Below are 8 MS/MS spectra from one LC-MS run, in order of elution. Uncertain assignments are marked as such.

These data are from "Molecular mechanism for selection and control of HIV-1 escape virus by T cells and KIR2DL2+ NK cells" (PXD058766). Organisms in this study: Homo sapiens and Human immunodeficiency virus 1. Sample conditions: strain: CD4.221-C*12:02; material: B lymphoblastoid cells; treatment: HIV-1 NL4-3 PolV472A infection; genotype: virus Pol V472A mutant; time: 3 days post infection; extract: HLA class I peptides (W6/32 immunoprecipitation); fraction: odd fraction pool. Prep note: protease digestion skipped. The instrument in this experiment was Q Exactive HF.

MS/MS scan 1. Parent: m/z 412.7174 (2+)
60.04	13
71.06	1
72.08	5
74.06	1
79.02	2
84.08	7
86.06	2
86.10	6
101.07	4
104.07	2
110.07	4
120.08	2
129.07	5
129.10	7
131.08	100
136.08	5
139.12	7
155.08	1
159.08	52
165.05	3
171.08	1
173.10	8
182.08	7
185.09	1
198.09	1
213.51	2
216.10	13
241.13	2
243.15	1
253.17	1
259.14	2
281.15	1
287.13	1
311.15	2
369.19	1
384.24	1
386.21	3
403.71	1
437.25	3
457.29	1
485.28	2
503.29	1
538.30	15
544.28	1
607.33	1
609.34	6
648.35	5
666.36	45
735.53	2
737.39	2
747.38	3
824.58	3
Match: SAGATRVY
ID confidence: 99%
Next best: none
Chemical formula: C35H57N11O12
Calculated monoisotopic mass: 823.4188 Da
Explained intensity: 79%
Bond coverage: 7 of 7
Neutral mass: 823.420 Da
Fragment ions:
- 60.04: a1
- 72.08: imm. V
- 74.06: imm. T
- 101.07: AG-CO internal
- 129.07: AG internal
- 131.08: a2
- 136.08: imm. Y
- 159.08: b2
- 182.08: y1
- 198.09: b3-H2O
- 216.10: b3
- 259.14: a4
- 281.15: y2
- 287.13: b4
- 386.21: GATR internal
- 403.71: p-H2O^2
- 437.25: y3
- 538.30: y4
- 544.28: b6
- 609.34: y5
- 648.35: y6-H2O
- 666.36: y6
- 737.39: y7

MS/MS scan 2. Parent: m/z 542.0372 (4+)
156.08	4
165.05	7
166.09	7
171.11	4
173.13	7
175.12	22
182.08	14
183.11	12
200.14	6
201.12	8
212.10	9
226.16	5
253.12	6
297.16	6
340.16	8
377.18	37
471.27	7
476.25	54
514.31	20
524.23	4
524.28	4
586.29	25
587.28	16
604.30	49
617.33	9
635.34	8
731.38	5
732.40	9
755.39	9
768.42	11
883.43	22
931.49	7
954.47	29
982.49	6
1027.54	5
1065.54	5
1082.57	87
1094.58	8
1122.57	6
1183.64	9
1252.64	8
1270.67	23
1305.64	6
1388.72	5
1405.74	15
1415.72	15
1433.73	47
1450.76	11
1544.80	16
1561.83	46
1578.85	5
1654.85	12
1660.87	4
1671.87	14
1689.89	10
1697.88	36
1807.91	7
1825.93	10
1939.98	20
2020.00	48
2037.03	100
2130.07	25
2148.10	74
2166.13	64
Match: KPNQPYRWLSYKQVSDR
ID confidence: 99%
Next best: none
Chemical formula: C98H149N29O27
Calculated monoisotopic mass: 2164.1178 Da
Explained intensity: 56%
Bond coverage: 11 of 16
Species: Homo sapiens
Neutral mass: 2164.120 Da
Fragment ions:
- 173.13: LS-CO internal
- 175.12: y1
- 183.11: LS-H2O internal
- 201.12: LS internal
- 212.10: PN internal
- 226.16: b2
- 340.16: PNQ internal
- 377.18: y3
- 476.25: y4
- 586.29: y5-H2O
- 587.28: y5-NH3
- 604.30: y5
- 732.40: y6
- 982.49: y8
- 1183.64: b9
- 1270.67: b10
- 1405.74: a11
- 1415.72: b11-H2O
- 1433.73: b11
- 1544.80: b12-NH3
- 1561.83: b12
- 1671.87: b13-H2O
- 1689.89: b13
- 1697.88: y13
- 1825.93: y14
- 1939.98: y15
- 2020.00: y16-NH3
- 2037.03: y16

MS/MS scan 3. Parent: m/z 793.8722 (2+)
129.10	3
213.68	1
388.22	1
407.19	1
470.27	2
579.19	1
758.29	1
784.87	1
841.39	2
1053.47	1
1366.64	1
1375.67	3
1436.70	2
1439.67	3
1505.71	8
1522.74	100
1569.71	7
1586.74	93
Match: RAIEM[Oxidation]ERGNFGGSF
ID confidence: 60%
Next best: none of these - 40%
Neutral mass: 1585.730 Da
Fragment ions:
- 470.27: b4
- 784.87: p-H2O^2
- 841.39: y8
- 1053.47: y10-CH4SO
- 1366.64: y13-CH4SO
- 1586.74: p

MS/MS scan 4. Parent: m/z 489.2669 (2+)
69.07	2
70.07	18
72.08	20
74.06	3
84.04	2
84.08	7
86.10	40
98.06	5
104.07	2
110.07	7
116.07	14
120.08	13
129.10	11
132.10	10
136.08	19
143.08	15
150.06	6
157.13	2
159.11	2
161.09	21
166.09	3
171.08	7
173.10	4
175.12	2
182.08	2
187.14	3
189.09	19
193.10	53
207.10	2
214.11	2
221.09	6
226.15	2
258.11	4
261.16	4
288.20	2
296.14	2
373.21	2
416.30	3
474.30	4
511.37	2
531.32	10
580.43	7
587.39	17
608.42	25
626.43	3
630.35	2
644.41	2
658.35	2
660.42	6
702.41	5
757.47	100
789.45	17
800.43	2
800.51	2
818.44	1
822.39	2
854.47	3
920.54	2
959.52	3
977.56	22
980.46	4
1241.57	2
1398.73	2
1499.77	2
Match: STSDIRSVL
ID confidence: 99%
Next best: none
Chemical formula: C40H72N12O16
Calculated monoisotopic mass: 976.5189 Da
Explained intensity: 28%
Bond coverage: 5 of 8
Species: Homo sapiens
Neutral mass: 976.519 Da
Fragment ions:
- 72.08: imm. V
- 74.06: imm. T
- 86.10: imm. L/I
- 132.10: y1
- 161.09: a2
- 171.08: b2-H2O
- 189.09: b2
- 258.11: b3-H2O
- 474.30: y4
- 587.39: y5
- 702.41: y6
- 789.45: y7
Probably mixed in: SAHVFHVSDFNAIDKIR (4+), giving y1 175.12, y2 288.20, b3 296.14, y3 416.30, y4 531.32, y5 644.41, b9 980.46, b11 1241.57

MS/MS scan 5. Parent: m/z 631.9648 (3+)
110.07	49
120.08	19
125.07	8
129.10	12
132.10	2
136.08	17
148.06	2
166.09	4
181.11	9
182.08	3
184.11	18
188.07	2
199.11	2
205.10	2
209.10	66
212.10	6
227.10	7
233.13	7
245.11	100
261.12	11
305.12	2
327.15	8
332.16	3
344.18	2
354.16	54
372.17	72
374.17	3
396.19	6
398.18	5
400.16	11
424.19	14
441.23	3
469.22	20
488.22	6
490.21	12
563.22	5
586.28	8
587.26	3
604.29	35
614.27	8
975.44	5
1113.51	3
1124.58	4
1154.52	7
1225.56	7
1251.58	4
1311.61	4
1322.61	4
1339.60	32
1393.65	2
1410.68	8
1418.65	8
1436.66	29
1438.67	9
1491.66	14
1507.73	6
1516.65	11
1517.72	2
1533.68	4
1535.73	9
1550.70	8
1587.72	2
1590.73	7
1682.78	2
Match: NPPEFLHETYHANVPE
ID confidence: 90%
Next best: none
Chemical formula: C86H120N22O27
Calculated monoisotopic mass: 1892.8693 Da
Explained intensity: 43%
Bond coverage: 5 of 15
Species: Homo sapiens
Neutral mass: 1892.873 Da
Fragment ions:
- 110.07: imm. H
- 120.08: imm. F
- 136.08: imm. Y
- 148.06: y1
- 184.11: a2
- 212.10: b2
- 227.10: y2-H2O
- 245.11: y2
- 344.18: y3
- 372.17: YHA internal
- 374.17: PEF internal
- 1418.65: b12-H2O
- 1436.66: b12
- 1438.67: y12-H2O
- 1533.68: b13-NH3
- 1550.70: b13
- 1682.78: y14

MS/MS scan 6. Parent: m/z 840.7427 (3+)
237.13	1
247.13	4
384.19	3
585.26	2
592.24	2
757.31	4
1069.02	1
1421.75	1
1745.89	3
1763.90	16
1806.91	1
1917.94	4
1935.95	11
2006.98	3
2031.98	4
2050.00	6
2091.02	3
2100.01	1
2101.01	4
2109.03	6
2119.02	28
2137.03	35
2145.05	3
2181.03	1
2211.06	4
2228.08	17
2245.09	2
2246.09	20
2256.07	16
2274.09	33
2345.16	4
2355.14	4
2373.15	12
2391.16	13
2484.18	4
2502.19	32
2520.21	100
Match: EPLSYTRFSLARQVDGDNSHVE
ID confidence: 90%
Next best: none
Chemical formula: C108H166N32O38
Calculated monoisotopic mass: 2519.2041 Da
Explained intensity: 81%
Bond coverage: 9 of 21
Species: Homo sapiens
Neutral mass: 2519.206 Da
Fragment ions:
- 237.13: HV internal
- 247.13: y2
- 384.19: y3
- 585.26: y5
- 757.31: y7
- 1069.02: b19^2
- 1421.75: b12
- 1745.89: b15-H2O
- 1763.90: b15
- 1917.94: b17-H2O
- 1935.95: b17
- 2031.98: b18-H2O
- 2050.00: b18
- 2109.03: a19
- 2119.02: b19-H2O
- 2137.03: b19
- 2181.03: y19
- 2246.09: a20
- 2256.07: b20-H2O
- 2274.09: b20
- 2345.16: a21
- 2355.14: b21-H2O
- 2373.15: b21
- 2391.16: y21
- 2520.21: p

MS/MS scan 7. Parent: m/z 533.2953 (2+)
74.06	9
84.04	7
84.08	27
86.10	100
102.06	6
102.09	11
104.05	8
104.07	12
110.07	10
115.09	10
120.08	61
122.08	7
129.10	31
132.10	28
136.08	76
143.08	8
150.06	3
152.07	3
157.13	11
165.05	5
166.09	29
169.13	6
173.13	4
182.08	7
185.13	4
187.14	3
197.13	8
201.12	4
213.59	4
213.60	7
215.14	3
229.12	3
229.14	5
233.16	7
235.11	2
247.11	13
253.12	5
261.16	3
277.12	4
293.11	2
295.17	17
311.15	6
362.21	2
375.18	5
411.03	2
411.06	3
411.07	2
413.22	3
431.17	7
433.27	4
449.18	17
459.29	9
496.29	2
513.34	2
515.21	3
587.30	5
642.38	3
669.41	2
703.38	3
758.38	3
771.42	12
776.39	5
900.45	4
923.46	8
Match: IASKLEEIY
ID confidence: 60%
Next best: LAKDLTEYL - 15%; none of these - 25%
Neutral mass: 1064.576 Da
Fragment ions, assuming the first:
- 84.04: imm. E-H2O
- 84.08: imm. K-NH3
- 86.10: imm. L/I
- 102.06: imm. E
- 136.08: imm. Y
- 157.13: a2
- 182.08: y1
- 185.13: b2
- 295.17: y2
- 513.34: b5
- 642.38: b6
- 771.42: b7

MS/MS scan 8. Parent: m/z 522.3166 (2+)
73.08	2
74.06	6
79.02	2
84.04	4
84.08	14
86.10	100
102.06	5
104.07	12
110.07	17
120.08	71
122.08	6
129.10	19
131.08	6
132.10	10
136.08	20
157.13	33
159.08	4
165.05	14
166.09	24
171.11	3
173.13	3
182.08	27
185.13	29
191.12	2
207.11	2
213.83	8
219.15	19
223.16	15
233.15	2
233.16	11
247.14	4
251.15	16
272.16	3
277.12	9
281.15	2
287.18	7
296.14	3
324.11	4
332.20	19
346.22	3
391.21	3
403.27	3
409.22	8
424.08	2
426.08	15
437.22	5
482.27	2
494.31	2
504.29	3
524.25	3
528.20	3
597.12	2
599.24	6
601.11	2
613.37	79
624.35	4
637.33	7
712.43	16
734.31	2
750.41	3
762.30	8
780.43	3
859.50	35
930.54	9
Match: LAFVPREVL
ID confidence: 99%
Next best: none
Chemical formula: C50H82N12O12
Calculated monoisotopic mass: 1042.6175 Da
Explained intensity: 55%
Bond coverage: 5 of 8
Species: Homo sapiens
Neutral mass: 1042.619 Da
Fragment ions:
- 84.04: imm. E-H2O
- 86.10: imm. L/I
- 102.06: imm. E
- 120.08: imm. F
- 132.10: y1
- 157.13: a2
- 185.13: b2
- 219.15: FV-CO internal
- 247.14: FV internal
- 332.20: b3
- 482.27: VPRE internal
- 613.37: y5
- 712.43: y6
- 859.50: y7
- 930.54: y8